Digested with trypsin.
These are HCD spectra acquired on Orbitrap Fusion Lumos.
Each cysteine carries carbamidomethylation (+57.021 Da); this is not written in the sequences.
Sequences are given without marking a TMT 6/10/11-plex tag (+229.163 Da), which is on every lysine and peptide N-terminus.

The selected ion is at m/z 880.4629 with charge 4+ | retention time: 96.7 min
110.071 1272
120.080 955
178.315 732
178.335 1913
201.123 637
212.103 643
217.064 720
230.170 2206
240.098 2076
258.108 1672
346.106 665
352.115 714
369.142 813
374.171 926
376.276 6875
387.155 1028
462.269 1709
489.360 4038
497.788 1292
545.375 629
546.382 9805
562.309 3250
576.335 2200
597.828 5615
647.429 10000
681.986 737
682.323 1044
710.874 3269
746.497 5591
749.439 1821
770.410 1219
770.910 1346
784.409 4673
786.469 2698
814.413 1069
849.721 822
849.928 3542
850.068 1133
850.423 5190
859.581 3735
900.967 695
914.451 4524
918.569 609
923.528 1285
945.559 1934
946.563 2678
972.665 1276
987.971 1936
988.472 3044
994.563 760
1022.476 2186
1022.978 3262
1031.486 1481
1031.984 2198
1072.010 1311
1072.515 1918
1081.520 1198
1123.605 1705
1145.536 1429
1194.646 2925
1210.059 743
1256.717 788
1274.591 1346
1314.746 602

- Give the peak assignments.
  - 376.276: y1+ +K
- 489.360: y2+ +I
- 546.382: y3+ +G
- 647.429: y4+ +T
- 746.497: y5+ +V
- 859.581: y6+ +L
- 972.665: y7+ +I
- 576.335: b3+ +QFA
- 786.469: b5+ +PI
- 923.528: b6+ +H
- 462.269: b6++
- 994.563: b7+ +A
- 497.788: b7++
- 1123.605: b8+ +E
- 562.309: b8++
- 1194.646: b9+ +A
- 597.828: b9++
- 710.874: b11++ +PE
- 784.409: b12++ +F
- 849.928: b13++ +M
- 914.451: b14++ +E
- 987.971: b15++ +M[Oxidation]
- 1031.486: b16++ +S
- 1145.536: b18++ +VE
- 1022.476: b16-H2O++
- 1022.978: b16-NH3++
- 1072.010: b17-H2O++
- 1072.515: b17-NH3++
- 201.123: internal VT
- 240.098: internal EQ-H2O
- 258.108: internal EQ
- 374.171: internal PEF
- 110.071: Imm-H
- 120.080: Imm-F
- 230.170: whole tag
- 850.423: b13++ isotope
- 988.472: b15++ isotope
- 1031.984: b16++ isotope

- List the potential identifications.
  QFAPIHAEAPEFMEM[Oxidation]SVEQEILVTGIK
Conf.: 98%

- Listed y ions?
  y1, y2, y3, y4, y5, y6 and y7.

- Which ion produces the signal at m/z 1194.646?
  Identity of m/z 1194.646: b9+ - the first 9 residues (QFAPIHAEA), charge 1+.

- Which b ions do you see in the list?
  b3, b5, b6, b7, b8, b9, b11, b12, b13, b14, b15, b16 and b18.

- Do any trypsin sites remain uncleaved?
  None present.